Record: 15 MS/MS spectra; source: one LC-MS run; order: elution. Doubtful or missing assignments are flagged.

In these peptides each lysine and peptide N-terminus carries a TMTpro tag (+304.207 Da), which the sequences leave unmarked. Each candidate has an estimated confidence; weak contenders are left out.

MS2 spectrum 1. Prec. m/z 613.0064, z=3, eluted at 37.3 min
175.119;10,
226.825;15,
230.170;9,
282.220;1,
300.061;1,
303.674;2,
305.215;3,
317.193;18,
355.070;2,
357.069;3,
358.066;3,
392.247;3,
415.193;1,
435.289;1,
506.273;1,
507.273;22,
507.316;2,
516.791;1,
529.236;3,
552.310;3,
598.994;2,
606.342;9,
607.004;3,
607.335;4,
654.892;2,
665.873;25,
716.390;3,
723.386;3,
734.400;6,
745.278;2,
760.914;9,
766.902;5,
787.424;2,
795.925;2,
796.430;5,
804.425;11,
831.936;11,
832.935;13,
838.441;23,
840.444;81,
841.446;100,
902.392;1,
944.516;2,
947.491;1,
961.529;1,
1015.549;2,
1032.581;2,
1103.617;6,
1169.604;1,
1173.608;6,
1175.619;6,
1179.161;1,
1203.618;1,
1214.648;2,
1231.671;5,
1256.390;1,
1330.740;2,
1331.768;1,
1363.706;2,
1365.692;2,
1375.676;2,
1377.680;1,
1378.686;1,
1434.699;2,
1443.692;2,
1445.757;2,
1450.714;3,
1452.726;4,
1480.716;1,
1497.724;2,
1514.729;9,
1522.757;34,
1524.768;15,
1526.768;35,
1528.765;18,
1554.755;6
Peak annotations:
y1	175.119
y3	317.193
y5	529.236
y7	1032.581
y7 2+	516.791
y8	1103.617
y8 2+	552.310
y9	1231.671
y10	1330.740
y10 2+	665.873
y11	1445.757
y11 2+	723.386
b1	392.247
b2	507.273
b3	606.342
b4	734.400
b7 2+	654.892
b9 2+	760.914
b10 2+	796.430
y4-NH3	415.193
y6-NH3	944.516
y7-NH3	1015.549
y9-NH3	1214.648
b4-H2O	716.390
b5-H2O	787.424
precursor-H2O 3+	607.004
precursor-NH3 3+	607.335
cleaved tag	305.215
Peptide call: SDVQAAKD[Dehydrated]DAAR
Estimated confidence: medium, 80%
Lower-ranked matches: SDVQAAKDD[Dehydrated]AAR - very low, 10%
The doubt is over which residue is modified.
Neutral mass: 1835.997 Da

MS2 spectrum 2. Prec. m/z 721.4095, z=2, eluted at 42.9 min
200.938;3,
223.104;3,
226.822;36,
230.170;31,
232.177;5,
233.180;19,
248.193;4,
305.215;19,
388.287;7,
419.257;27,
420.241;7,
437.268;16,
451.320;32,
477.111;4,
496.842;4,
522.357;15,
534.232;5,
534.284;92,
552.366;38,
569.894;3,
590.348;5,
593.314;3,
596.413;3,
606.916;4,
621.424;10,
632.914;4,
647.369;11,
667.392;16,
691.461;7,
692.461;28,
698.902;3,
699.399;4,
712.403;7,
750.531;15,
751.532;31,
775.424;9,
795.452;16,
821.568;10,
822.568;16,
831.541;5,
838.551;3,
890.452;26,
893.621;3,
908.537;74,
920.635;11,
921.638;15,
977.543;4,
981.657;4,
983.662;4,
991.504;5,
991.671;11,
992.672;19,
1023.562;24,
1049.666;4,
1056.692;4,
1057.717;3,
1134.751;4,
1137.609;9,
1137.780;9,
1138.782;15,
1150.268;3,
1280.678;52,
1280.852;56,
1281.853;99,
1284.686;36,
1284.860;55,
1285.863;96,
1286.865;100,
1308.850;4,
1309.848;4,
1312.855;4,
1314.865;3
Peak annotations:
y1	451.320
y2	552.366
y3	667.392
y4	795.452
y5	908.537
y6	1023.562
b1	419.257
b2	534.284
b3	647.369
b4	775.424
b5	890.452
b6	991.504
precursor-H2O 2+	712.403
cleaved tag	305.215
Peptide call: NN[Deamidated]LQDTK
Estimated confidence: high, 99%
Lower-ranked matches: none close
Formula: C49[13C]14H106N12[15N]4O21; Calculated monoisotopic mass: 1440.8070 Da; Backbone bonds with an ion: 6 of 6; Protein's organism: Bdellovibrio bacteriovorus; Neutral mass: 1440.804 Da

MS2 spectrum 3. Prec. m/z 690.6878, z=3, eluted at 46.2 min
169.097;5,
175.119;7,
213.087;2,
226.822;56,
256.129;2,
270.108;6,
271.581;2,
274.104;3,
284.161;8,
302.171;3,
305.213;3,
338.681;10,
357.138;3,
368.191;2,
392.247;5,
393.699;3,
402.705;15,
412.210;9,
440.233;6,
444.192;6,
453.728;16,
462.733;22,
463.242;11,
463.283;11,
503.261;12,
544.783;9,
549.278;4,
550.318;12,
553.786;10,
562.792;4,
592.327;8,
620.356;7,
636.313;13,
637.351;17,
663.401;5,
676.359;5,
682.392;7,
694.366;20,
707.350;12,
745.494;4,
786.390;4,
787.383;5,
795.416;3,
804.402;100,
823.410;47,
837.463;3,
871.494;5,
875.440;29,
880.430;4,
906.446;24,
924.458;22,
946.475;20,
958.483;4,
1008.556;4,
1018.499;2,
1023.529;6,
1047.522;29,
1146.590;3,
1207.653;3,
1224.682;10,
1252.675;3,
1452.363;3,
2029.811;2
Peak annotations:
y1	175.119
y5	549.278
y6	636.313
y7	707.350
y8	804.402
y8 2+	402.705
y9	875.440
y10	946.475
y11	1047.522
y12	1146.590
b1	392.247
b2	463.283
b3	550.318
b4	637.351
b5	694.366
b6	823.410
b7	924.458
b8	1023.529
y8-H2O	786.390
y8-NH3	787.383
y8-H2O 2+	393.699
b5-H2O	676.359
b7-H2O	906.446
a6	795.416
int(AP)	169.097
int(PAS)	256.129
int(SGE)	274.104
int(TVT-H2O)	284.161
int(TVT)	302.171
int(PASGM)	444.192
cleaved tag	305.213
Peptide call: SASSGETVTAAPASGMVSR
Estimated confidence: high, 99%
Lower-ranked matches: none close
Formula: C78[13C]7H145N23[15N]2O32S; Calculated monoisotopic mass: 2069.0384 Da; Backbone bonds with an ion: 15 of 18; Protein's organism: Bdellovibrio bacteriovorus; Neutral mass: 2069.042 Da

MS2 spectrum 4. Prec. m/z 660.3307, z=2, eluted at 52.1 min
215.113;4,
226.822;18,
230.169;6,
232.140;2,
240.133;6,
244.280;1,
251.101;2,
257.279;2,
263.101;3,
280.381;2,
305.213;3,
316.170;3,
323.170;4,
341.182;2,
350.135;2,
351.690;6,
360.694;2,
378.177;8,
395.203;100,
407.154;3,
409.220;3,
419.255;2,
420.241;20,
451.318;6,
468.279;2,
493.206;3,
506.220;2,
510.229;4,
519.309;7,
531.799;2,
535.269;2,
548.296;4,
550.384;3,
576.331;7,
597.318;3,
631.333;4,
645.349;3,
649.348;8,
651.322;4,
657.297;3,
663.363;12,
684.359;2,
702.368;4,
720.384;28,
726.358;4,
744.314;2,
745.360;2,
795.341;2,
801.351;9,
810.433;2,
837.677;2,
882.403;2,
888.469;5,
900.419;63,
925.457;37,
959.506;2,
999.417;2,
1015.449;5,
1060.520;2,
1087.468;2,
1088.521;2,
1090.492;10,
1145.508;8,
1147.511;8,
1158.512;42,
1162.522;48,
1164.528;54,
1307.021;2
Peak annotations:
y2	232.140
y3	395.203
y4	510.229
y5	657.297
y7	801.351
y8	900.419
b1	420.241
b2	519.309
b3	576.331
b4	663.363
b5	810.433
b6	925.457
b7	1088.521
y2-NH3	215.113
y3-NH3	378.177
y4-NH3	493.206
y8-H2O	882.403
b4-H2O	645.349
a7	1060.520
precursor-H2O 2+	651.322
int(FD)	263.101
int(SFD)	350.135
int(GSFD)	407.154
cleaved tag	305.213
Peptide call: DVGSFDYGR
Estimated confidence: high, 99%
Lower-ranked matches: none close
Formula: C52[13C]7H87N13[15N]2O19; Calculated monoisotopic mass: 1318.6478 Da; Backbone bonds with an ion: 7 of 8; Neutral mass: 1318.647 Da

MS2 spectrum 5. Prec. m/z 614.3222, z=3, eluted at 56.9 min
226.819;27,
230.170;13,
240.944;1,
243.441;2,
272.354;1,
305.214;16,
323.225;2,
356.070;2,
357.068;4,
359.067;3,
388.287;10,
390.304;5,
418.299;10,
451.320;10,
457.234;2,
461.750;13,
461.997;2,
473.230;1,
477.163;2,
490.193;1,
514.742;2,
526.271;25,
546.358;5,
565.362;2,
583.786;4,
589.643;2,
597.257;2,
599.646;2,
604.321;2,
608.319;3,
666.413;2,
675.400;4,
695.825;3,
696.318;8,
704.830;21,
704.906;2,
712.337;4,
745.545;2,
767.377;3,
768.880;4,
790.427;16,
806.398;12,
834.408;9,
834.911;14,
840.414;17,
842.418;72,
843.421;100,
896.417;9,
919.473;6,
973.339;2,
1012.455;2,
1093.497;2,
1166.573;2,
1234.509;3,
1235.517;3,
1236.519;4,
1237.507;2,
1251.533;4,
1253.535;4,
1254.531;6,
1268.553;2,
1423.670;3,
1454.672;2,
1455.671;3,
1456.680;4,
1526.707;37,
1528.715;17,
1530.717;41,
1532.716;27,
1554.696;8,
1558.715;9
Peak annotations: nothing assigned
Peptide call: no peptide assigned
Neutral mass: 1839.945 Da

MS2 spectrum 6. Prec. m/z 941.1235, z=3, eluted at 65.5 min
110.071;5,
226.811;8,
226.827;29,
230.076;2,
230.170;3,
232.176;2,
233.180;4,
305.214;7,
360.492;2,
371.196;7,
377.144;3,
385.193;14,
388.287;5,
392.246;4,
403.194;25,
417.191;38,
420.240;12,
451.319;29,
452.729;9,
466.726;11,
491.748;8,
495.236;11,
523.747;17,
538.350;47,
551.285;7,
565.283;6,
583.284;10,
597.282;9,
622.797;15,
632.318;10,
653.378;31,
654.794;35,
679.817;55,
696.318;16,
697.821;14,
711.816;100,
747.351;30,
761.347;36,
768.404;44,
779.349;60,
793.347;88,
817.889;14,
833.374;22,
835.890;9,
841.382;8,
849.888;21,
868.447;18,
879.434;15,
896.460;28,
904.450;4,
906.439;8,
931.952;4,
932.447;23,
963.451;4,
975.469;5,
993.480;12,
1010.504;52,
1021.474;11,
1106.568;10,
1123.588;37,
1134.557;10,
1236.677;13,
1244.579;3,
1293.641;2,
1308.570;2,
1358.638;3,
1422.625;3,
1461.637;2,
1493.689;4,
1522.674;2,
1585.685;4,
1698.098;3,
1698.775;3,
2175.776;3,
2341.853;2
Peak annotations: nothing assigned
Peptide call: no confident match
Neutral mass: 2820.349 Da

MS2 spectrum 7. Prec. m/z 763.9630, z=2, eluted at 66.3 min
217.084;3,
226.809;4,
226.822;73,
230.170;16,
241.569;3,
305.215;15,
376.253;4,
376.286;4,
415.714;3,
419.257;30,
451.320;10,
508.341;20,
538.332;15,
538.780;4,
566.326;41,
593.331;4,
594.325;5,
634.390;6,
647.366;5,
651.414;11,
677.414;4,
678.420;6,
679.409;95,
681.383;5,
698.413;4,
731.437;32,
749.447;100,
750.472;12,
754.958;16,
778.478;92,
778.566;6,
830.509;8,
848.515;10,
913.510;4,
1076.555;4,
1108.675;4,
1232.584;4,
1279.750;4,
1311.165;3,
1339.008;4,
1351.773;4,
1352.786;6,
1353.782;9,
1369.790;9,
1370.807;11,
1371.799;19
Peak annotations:
y1	451.320
y2	508.341
y4	749.447
y5	848.515
y7	1108.675
b1	419.257
b2	566.326
b3	679.409
b4	778.478
y4-H2O	731.437
a2	538.332
a3	651.414
precursor-H2O 2+	754.958
cleaved tag	305.215
Peptide call: NFLVP[Oxidation]QGK
Estimated confidence: medium, 70%
Lower-ranked matches: none close
Neutral mass: 1525.911 Da

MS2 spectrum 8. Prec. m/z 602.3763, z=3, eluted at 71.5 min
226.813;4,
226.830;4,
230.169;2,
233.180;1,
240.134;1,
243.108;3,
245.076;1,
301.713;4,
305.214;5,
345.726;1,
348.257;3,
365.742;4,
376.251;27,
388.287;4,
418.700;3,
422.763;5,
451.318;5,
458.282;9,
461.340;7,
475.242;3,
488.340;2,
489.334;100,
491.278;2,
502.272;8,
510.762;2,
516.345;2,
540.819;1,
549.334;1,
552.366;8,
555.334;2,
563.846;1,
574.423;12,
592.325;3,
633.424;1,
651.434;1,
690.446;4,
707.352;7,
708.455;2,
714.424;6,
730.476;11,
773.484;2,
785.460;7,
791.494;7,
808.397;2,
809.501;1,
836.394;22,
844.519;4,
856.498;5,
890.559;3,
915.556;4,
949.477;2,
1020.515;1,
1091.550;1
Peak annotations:
y1	451.318
y2	552.366
y3	651.434
y4	708.455
y5	791.494
y6	890.559
b1	376.251
b2	489.334
b4	730.476
b5	844.519
b6	915.556
y3-H2O	633.424
y4-H2O	690.446
y4-H2O 2+	345.726
y5-H2O	773.484
a1	348.257
a2	461.340
a3	574.423
int(VT[Dehydrated]G)	240.134
int(QN)	243.108
cleaved tag	305.214
Peptide call: ALIQNAVT[Dehydrated]GVTK
Estimated confidence: fairly high, 90%
Lower-ranked matches: none close
Formula: C69[13C]14H143N17[15N]4O22; Calculated monoisotopic mass: 1804.1068 Da; Backbone bonds with an ion: 10 of 11; Protein's organism: Bdellovibrio bacteriovorus; Neutral mass: 1804.107 Da

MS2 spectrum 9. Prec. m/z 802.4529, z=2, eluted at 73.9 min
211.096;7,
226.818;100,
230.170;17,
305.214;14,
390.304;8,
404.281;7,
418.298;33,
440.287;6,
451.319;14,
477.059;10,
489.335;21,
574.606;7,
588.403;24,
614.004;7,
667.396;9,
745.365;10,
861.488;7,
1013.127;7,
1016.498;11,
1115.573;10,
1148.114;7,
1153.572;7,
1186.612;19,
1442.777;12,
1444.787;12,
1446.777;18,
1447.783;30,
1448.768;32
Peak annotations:
y1	451.319
y3	667.396
y5	1016.498
y6	1115.573
y7	1186.612
b1	418.298
b2	489.335
b3	588.403
a1	390.304
cleaved tag	305.214
Peptide call: IAVMW[Dioxidation]SEK
Estimated confidence: fairly high, 85%
Lower-ranked matches: IAVM[Dioxidation]WSEK - very low, 5%
The doubt is over which residue is modified.
Formula: C60[13C]14H120N12[15N]4O20S; Calculated monoisotopic mass: 1602.8937 Da; Backbone bonds with an ion: 5 of 7; Neutral mass: 1602.891 Da

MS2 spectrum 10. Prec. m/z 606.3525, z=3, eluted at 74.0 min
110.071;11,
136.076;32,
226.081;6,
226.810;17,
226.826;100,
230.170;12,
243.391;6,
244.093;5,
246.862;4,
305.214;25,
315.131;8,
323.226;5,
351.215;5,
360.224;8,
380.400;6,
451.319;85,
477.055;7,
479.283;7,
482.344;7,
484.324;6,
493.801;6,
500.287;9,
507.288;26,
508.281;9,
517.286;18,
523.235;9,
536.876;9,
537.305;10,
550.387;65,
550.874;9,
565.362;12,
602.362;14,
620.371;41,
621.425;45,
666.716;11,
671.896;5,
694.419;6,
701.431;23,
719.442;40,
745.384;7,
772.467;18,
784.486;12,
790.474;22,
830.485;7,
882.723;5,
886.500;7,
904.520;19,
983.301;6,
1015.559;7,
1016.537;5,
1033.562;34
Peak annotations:
y1	451.319
y2	550.387
y3	621.425
y4	784.486
b1	507.288
b2	620.371
b3	719.442
b4	790.474
b5	904.520
b6	1033.562
b2-H2O	602.362
b3-H2O	701.431
b4-H2O	772.467
b6-H2O	1015.559
b6-NH3	1016.537
int(NE-H2O)	226.081
int(NE)	244.093
int(ANE)	315.131
Imm-Y	136.076
cleaved tag	305.214
Peptide call: W[Oxidation]LVANEYAVK
Estimated confidence: fairly high, 90%
Lower-ranked matches: none close
Formula: C73[13C]14H135N15[15N]4O22; Calculated monoisotopic mass: 1816.0380 Da; Backbone bonds with an ion: 9 of 9; Protein's organism: Bdellovibrio bacteriovorus; Neutral mass: 1816.036 Da

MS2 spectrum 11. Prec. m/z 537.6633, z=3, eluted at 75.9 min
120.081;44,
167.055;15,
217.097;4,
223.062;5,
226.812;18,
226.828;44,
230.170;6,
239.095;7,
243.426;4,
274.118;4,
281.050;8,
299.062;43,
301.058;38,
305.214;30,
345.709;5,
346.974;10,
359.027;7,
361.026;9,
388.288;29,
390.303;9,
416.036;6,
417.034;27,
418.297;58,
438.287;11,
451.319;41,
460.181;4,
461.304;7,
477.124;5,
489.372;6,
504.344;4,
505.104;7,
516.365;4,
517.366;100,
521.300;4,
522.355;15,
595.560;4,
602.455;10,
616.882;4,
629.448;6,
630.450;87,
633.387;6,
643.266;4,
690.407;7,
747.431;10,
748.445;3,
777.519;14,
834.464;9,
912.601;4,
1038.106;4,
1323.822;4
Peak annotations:
y1	451.319
y2	522.355
y3	633.387
y4	690.407
y4 2+	345.709
y5	747.431
y6	834.464
b1	418.297
b2	517.366
b3	630.450
b4	777.519
y2-H2O	504.344
a1	390.303
a2	489.372
a3	602.455
Imm-F	120.081
cleaved tag	305.214
Peptide call: IVIFSGGE[Dehydrated]AK
Estimated confidence: fairly high, 85%
Lower-ranked matches: none close
Formula: C63[13C]14H125N13[15N]4O19; Calculated monoisotopic mass: 1609.9689 Da; Backbone bonds with an ion: 9 of 9; Protein's organism: Bdellovibrio bacteriovorus; Neutral mass: 1609.968 Da

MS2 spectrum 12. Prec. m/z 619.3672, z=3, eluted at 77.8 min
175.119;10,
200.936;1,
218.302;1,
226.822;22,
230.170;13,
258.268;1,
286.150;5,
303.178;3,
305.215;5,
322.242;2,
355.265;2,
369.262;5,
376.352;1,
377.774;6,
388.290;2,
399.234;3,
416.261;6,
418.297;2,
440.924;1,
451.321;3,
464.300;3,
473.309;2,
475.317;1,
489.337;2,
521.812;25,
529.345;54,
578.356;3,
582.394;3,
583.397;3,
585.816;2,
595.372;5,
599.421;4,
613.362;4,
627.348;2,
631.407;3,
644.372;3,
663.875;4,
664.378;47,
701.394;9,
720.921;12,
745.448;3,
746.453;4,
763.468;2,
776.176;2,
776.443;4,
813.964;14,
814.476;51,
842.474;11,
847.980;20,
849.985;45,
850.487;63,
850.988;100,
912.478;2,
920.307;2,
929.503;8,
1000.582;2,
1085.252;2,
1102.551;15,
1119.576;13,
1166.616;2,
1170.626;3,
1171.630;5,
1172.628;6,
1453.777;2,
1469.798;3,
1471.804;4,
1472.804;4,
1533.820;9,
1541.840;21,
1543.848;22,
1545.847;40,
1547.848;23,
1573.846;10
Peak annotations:
y1	175.119
y3	303.178
y4	416.261
y5	529.345
y6	644.372
y7	701.394
y8	814.476
y9	929.503
y10	1119.576
b1 2+	369.262
b2 2+	464.300
b3 2+	521.812
b4 2+	578.356
b6 2+	664.378
b7 2+	720.921
y3-NH3	286.150
y4-NH3	399.234
y6-NH3	627.348
y9-NH3	912.478
y10-NH3	1102.551
precursor-H2O 3+	613.362
cleaved tag	305.215
Peptide call: KW[Trp->Kynurenin]DLGDIIGAR
Estimated confidence: fairly high, 90%
Lower-ranked matches: none close
Formula: C71[13C]14H140N18[15N]4O23; Calculated monoisotopic mass: 1855.0813 Da; Backbone bonds with an ion: 9 of 10; Neutral mass: 1855.080 Da

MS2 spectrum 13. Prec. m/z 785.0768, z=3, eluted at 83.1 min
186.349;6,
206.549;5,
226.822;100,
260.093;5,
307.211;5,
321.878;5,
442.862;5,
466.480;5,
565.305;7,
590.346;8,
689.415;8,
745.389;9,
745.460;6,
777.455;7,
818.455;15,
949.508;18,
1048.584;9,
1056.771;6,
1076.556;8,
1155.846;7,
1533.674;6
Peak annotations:
y4	565.305
y6	777.455
y8	949.508
y9	1048.584
b3	590.346
b4	689.415
b5	818.455
b7	1076.556
Peptide call: LN[Deamidated]GVEEETQVGDVLLNYR
Estimated confidence: fairly high, 85%
Lower-ranked matches: none close
Formula: C96[13C]7H166N24[15N]2O36; Calculated monoisotopic mass: 2352.2134 Da; Backbone bonds with an ion: 8 of 17; Protein's organism: Bdellovibrio bacteriovorus; Neutral mass: 2352.209 Da

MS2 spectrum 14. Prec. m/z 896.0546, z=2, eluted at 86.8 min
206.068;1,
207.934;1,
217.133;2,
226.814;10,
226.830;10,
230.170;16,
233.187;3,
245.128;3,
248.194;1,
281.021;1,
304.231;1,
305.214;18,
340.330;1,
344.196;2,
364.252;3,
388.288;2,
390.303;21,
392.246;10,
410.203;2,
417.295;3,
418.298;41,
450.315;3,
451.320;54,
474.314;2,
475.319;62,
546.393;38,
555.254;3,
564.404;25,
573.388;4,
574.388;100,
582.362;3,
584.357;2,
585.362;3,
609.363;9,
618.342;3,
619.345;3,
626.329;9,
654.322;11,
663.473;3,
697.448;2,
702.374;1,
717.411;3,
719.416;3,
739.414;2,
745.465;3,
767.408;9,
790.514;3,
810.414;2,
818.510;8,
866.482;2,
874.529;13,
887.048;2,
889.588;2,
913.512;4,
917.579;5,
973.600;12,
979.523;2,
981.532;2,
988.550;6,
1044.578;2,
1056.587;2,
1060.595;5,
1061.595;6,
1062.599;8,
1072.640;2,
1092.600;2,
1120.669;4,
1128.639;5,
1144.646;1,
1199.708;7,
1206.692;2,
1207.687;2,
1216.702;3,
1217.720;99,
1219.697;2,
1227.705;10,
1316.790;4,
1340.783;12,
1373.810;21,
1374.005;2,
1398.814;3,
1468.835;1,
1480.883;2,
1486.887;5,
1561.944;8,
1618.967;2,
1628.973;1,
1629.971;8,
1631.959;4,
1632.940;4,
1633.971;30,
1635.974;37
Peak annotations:
y1	451.320
y2	564.404
y3	663.473
y6	874.529
y7	973.600
y8	1120.669
y9	1217.720
y9 2+	609.363
y10	1316.790
y11	1373.810
b1	418.298
b2	475.319
b3	574.388
b5	818.510
b6	917.579
b9	1128.639
b10	1227.705
b11	1340.783
y9-H2O	1199.708
a1	390.303
a3	546.393
a5	790.514
a6	889.588
precursor-H2O 2+	887.048
int(PF-CO)	217.133
int(PF)	245.128
int(VPF)	344.196
int(PFVD[Dehydrated]GG)	555.254
cleaved tag	305.214
Peptide call: IGVPFVD[Dehydrated]GGVIK
Estimated confidence: fairly high, 85%
Lower-ranked matches: none close
Formula: C73[13C]14H141N15[15N]4O20; Calculated monoisotopic mass: 1790.0951 Da; Backbone bonds with an ion: 9 of 11; Neutral mass: 1790.095 Da

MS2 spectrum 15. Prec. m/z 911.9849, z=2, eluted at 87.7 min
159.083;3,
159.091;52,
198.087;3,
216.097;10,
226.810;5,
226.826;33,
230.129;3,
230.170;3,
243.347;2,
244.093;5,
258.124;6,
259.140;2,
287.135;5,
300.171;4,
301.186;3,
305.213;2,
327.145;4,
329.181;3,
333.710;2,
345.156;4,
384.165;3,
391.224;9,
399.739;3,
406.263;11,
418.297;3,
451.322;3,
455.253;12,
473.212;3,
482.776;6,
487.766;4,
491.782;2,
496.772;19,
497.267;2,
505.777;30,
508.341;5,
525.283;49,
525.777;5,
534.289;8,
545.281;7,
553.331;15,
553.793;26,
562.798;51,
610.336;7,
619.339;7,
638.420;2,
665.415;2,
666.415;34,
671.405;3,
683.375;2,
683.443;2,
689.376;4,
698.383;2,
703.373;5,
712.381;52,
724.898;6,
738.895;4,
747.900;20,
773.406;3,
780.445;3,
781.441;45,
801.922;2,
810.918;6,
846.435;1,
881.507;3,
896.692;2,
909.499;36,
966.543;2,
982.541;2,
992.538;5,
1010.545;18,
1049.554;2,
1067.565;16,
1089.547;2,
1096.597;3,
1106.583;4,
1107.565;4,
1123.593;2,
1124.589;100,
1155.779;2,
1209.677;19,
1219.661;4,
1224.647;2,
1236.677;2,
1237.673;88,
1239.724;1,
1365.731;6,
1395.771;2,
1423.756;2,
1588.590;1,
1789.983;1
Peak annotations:
y1	451.322
y3	665.415
y4	780.445
y5	909.499
y5 2+	455.253
y6	1010.545
y6 2+	505.777
y7	1124.589
y7 2+	562.798
b3	698.383
y6-H2O	992.538
y6-H2O 2+	496.772
y6-NH3 2+	497.267
y7-H2O	1106.583
y7-NH3	1107.565
y7-H2O 2+	553.793
y3 isotope	666.415
Peptide call: QQHNTEDVDK isolated at M+1
Estimated confidence: medium, 80%
Lower-ranked matches: none close
Neutral mass: 1821.955 Da (M+1 peak)

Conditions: Enzyme used for proteolysis: trypsin. Which instrument? Orbitrap Fusion Lumos.